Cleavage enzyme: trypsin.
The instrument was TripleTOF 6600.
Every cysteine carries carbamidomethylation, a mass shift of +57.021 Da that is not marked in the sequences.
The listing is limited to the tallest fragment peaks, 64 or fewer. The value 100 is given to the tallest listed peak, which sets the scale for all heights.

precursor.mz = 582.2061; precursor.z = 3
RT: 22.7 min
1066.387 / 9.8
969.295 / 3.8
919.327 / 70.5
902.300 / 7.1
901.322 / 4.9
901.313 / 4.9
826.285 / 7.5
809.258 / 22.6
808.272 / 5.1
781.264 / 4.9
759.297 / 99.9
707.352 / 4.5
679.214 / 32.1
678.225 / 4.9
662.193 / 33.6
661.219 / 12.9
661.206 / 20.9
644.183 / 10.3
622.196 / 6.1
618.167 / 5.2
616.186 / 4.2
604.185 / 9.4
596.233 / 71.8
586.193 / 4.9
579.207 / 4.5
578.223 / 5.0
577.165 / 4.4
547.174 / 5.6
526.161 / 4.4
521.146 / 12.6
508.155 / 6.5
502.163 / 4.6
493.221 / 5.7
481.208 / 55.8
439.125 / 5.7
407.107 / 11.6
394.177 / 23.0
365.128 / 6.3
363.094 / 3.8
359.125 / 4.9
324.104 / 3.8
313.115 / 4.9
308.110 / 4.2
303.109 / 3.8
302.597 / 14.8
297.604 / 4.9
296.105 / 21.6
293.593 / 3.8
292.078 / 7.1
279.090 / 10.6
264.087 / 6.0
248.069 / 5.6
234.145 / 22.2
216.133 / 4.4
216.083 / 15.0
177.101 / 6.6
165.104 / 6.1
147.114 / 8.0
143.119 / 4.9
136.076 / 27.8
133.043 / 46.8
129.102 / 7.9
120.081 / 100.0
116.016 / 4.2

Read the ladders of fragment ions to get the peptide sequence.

Precursor record: m/z 582.2061 | charge 3+ | neutral mass 1743.596 Da.

In the y series, reading runs from the C-terminus and begins at water plus a proton (19.018):
y1 147.114: +128.096 = K
y2 234.145: +87.031 = S
y3 394.177: +160.032 = C(+57.02)
y4 481.208: +87.031 = S
y5 596.233: +115.025 = D
y6 759.297: +163.064 = Y
y7 919.327: +160.030 = C(+57.02)
y8 1066.387: +147.060 = F
Gap between the last y ion and the whole peptide (MH+): 678.22 = a stretch of undetermined residues

From the N-terminus, the b series, with one proton (1.007) as its origin:
b2 292.078: +291.071 = possibly C(+57.02) + M (order not shown)
b3 407.107: +115.029 = D
b4 521.146: +114.039 = N
b5 622.196: +101.050 = T
b6 679.214: +57.018 = G
b7 826.285: +147.071 = F

What the steps support is [291.071 Da]DNTGFCYDSCSK; they leave the rest open.

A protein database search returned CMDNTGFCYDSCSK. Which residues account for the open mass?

291.071 Da is C(cam)M, whose residues add up to 291.071.
The peptide's calculated mass is 1743.600 Da.

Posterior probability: 99%
Annotated peaks:
y1	147.11
y2	234.15
y3	394.18
y4	481.21
y5	596.23
y6	759.30
y7	919.33
y8	1066.39
b2	292.08
b3	407.11
b4	521.15
b5	622.20
b6	679.21
b7	826.29
y1-H2O	129.10
y2-H2O	216.13
y5-H2O	578.22
y5-NH3	579.21
y7-H2O	901.32
y7-NH3	902.30
b5-H2O	604.19
b6-H2O	661.21
b6-NH3	662.19
b7-H2O	808.27
b7-NH3	809.26
b8-NH3	969.30
a1	133.04
a2	264.09
internal-SC	248.07
internal-DSC	363.09
internal-GFC	365.13
internal-CYD	439.13
internal-CYDS	526.16
internal-FCYD	586.19
F immonium	120.08
Y immonium	136.08